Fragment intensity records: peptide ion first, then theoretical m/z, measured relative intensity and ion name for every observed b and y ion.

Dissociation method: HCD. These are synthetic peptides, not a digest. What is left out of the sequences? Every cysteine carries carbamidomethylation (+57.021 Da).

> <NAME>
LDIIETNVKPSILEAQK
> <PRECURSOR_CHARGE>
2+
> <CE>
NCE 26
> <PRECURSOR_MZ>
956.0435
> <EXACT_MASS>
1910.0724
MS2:
147.113 [0.07] = y1+;
229.118 [0.06] = b2+;
275.171 [0.14] = y2+;
342.202 [0.47] = b3+;
346.208 [0.25] = y3+;
443.256 [0.05] = y8++;
455.286 [0.16] = b4+;
475.251 [0.16] = y4+;
584.329 [0.16] = b5+;
588.335 [0.13] = y5+;
664.383 [0.18] = y12++;
685.377 [0.09] = b6+;
728.904 [0.18] = y13++;
785.446 [0.26] = y14++;
799.420 [0.09] = b7+;
818.961 [0.05] = b15++;
841.988 [0.45] = y15++;
885.504 [1.00] = y8+;
898.488 [0.29] = b8+;
899.501 [0.19] = y16++;
1013.599 [0.55] = y9+;
1026.583 [0.06] = b9+;
1112.667 [0.16] = y10+;
1210.668 [0.05] = b11+;
1226.710 [0.28] = y11+;
1327.758 [0.26] = y12+;
1456.801 [0.27] = y13+;
1565.879 [0.07] = b14+;
1636.916 [0.06] = b15+

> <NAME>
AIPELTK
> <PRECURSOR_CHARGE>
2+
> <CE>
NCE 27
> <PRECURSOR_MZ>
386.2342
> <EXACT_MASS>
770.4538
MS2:
147.113 [0.04] = y1+;
185.128 [0.16] = b2+;
248.160 [0.08] = y2+;
294.174 [0.65] = y5++;
361.245 [0.15] = y3+;
490.287 [0.09] = y4+;
587.340 [1.00] = y5+

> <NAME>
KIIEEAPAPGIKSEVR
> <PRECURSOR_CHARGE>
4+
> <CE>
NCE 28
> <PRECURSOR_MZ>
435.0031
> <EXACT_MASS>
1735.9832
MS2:
175.119 [0.03] = y1+;
242.186 [0.02] = b2+;
274.187 [0.09] = y2+;
295.843 [0.06] = y8+++;
307.181 [0.02] = b5++;
342.700 [0.01] = b6++;
351.873 [0.36] = y10+++;
355.270 [0.05] = b3+;
375.552 [0.01] = y11+++;
394.735 [0.04] = y7++;
443.261 [1.00] = y8++;
478.780 [0.17] = y9++;
484.313 [0.10] = b4+;
490.262 [0.07] = y4+;
527.306 [0.80] = y10++;
562.825 [0.05] = y11++;
613.356 [0.37] = b5+;
618.357 [0.07] = y5+;
627.346 [0.01] = y12++;
684.393 [0.15] = b6+;
731.441 [0.01] = y6+;
788.462 [0.04] = y7+;
885.515 [0.09] = y8+

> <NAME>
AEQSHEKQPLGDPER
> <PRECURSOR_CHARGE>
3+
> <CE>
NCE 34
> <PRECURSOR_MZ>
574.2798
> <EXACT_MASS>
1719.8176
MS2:
175.119 [0.15] = y1+;
201.087 [0.14] = b2+;
329.146 [0.03] = b3+;
392.203 [0.19] = y7++;
401.214 [1.00] = y3+;
405.691 [0.02] = b7++;
416.178 [0.04] = b4+;
469.720 [0.09] = b8++;
516.241 [0.04] = y4+;
518.246 [0.05] = b9++;
553.237 [0.06] = b5+;
573.263 [0.46] = y5+;
574.788 [0.08] = b10++;
653.331 [0.04] = y11++;
660.813 [0.02] = b12++;
682.279 [0.12] = b6+;
686.347 [0.19] = y6+;
696.847 [0.06] = y12++;
760.876 [0.03] = y13++;
783.400 [0.61] = y7+;
810.374 [0.15] = b7+;
911.458 [0.03] = y8+;
938.433 [0.08] = b8+;
1039.553 [0.02] = y9+;
1168.596 [0.02] = y10+

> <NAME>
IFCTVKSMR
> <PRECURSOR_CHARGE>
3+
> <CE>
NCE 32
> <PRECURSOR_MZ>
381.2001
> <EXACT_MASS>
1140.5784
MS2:
175.119 [0.36] = y1+;
261.160 [0.16] = b2+;
306.159 [0.07] = y2+;
310.681 [0.02] = y5++;
361.205 [0.10] = y6++;
393.191 [0.48] = y3+;
441.220 [0.52] = y7++;
514.754 [0.25] = y8++;
521.286 [0.73] = y4+;
620.355 [0.58] = y5+;
721.403 [1.00] = y6+;
881.433 [0.21] = y7+

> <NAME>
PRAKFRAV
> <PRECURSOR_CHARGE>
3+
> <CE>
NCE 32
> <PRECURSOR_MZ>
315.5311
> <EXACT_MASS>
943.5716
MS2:
118.086 [0.11] = y1+;
189.123 [0.04] = y2+;
227.150 [0.06] = b4++;
254.161 [0.59] = b2+;
325.198 [0.13] = b3+;
345.224 [0.32] = y3+;
378.735 [0.06] = b6++;
424.267 [0.17] = y7++;
453.293 [0.08] = b4+;
492.293 [1.00] = y4+;
620.388 [0.06] = y5+;
691.425 [0.08] = y6+

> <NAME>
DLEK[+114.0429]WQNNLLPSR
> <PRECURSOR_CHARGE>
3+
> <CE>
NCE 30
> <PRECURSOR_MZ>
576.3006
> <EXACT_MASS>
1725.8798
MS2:
175.119 [0.09] = y1+;
180.106 [0.05] = y3++;
229.118 [0.23] = b2+;
262.151 [0.04] = y2+;
358.161 [0.04] = b3+;
359.204 [1.00] = y3+;
457.722 [0.02] = b6++;
472.288 [0.59] = y4+;
514.743 [0.03] = b7++;
571.765 [0.03] = b8++;
585.372 [0.22] = y5+;
600.299 [0.06] = b4+;
628.307 [0.04] = b9++;
685.370 [0.06] = y10++;
699.415 [0.14] = y6+;
749.892 [0.04] = y11++;
786.378 [0.05] = b5+;
813.458 [0.16] = y7+;
914.437 [0.09] = b6+;
941.516 [0.06] = y8+;
1127.596 [0.06] = y9+;
1142.522 [0.03] = b8+

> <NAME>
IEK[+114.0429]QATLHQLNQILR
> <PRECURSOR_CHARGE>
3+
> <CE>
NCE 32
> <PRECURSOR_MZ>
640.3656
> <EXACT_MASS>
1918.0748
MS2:
175.119 [0.21] = y1+;
243.134 [0.31] = b2+;
288.203 [0.11] = y2+;
401.287 [0.08] = y3+;
485.272 [0.23] = b3+;
511.299 [0.51] = y8++;
518.283 [0.04] = b8++;
529.346 [0.09] = y4+;
567.841 [0.10] = y9++;
582.312 [0.04] = b9++;
613.330 [0.04] = b4+;
618.365 [0.18] = y10++;
638.854 [0.03] = b10++;
643.389 [0.43] = y5+;
653.883 [0.52] = y11++;
684.367 [0.03] = b5+;
695.875 [0.03] = b11++;
717.912 [0.41] = y12++;
756.473 [0.65] = y6+;
785.415 [0.05] = b6+;
838.981 [1.00] = y13++;
884.531 [0.90] = y7+;
898.499 [0.05] = b7+;
903.503 [0.77] = y14++;
1021.590 [0.59] = y8+;
1035.558 [0.05] = b8+;
1134.674 [0.16] = y9+;
1235.722 [0.17] = y10+;
1306.759 [0.18] = y11+;
1434.818 [0.05] = y12+

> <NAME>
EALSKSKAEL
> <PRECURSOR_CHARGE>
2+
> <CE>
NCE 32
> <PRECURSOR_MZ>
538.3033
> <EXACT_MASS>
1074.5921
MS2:
132.102 [0.13] = y1+;
201.087 [0.65] = b2+;
314.171 [0.08] = b3+;
372.716 [0.12] = b7++;
381.721 [0.10] = y7++;
438.263 [0.36] = y8++;
460.277 [0.09] = y4+;
472.756 [0.33] = b9++;
473.782 [0.18] = y9++;
529.298 [1.00] = b5+;
547.309 [0.31] = y5+;
675.404 [0.29] = y6+;
744.425 [0.26] = b7+;
762.436 [0.70] = y7+;
815.462 [0.08] = b8+;
875.520 [0.21] = y8+